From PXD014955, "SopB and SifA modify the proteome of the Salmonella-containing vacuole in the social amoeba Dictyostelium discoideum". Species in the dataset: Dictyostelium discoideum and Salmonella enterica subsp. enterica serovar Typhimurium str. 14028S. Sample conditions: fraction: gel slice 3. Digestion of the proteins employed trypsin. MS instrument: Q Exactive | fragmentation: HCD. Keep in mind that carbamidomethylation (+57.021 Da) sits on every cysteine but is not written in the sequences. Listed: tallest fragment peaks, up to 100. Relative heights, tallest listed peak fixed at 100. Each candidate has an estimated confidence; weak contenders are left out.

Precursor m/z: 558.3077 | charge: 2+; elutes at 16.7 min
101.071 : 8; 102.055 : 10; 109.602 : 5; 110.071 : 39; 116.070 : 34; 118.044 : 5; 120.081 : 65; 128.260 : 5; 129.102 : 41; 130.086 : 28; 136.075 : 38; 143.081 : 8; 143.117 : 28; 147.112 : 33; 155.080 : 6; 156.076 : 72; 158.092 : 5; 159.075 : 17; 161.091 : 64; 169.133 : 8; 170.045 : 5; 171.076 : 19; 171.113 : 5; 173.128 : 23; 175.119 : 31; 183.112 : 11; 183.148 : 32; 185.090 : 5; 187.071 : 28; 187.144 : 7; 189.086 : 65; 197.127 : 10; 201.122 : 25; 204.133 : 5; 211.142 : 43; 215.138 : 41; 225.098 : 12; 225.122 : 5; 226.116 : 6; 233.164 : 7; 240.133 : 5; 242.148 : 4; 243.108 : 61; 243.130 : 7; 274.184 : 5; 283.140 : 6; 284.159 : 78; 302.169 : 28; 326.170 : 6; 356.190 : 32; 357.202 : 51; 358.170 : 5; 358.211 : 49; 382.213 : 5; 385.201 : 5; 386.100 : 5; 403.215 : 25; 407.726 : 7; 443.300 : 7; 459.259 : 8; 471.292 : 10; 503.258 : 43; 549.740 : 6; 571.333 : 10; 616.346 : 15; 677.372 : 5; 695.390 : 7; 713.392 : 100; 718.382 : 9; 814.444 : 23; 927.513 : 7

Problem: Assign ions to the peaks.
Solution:
- 156.076: y1
- 243.108: y2
- 356.190: y3
- 503.258: y4
- 616.346: y5
- 713.392: y6
- 357.202: y6++
- 814.444: y7
- 407.726: y7++
- 927.513: y8
- 189.086: b2
- 302.169: b3
- 403.215: b4
- 225.098: y2-H2O
- 695.390: y6-H2O
- 171.076: b2-H2O
- 284.159: b3-H2O
- 385.201: b4-H2O
- 161.091: a2
- 173.128: internal SL-CO
- 183.112: internal SL-H2O
- 183.148: internal PL-CO
- 187.144: internal LT-CO
- 197.127: internal LT-H2O
- 201.122: internal SL
- 211.142: internal PL
- 215.138: internal LT
- 358.211: internal PLF
- 459.259: internal TPLF
- 471.292: internal PLFL
- 110.071: imm H
- 120.081: imm F

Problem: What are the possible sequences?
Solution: TSLTPLFLSH (confidence 0.99)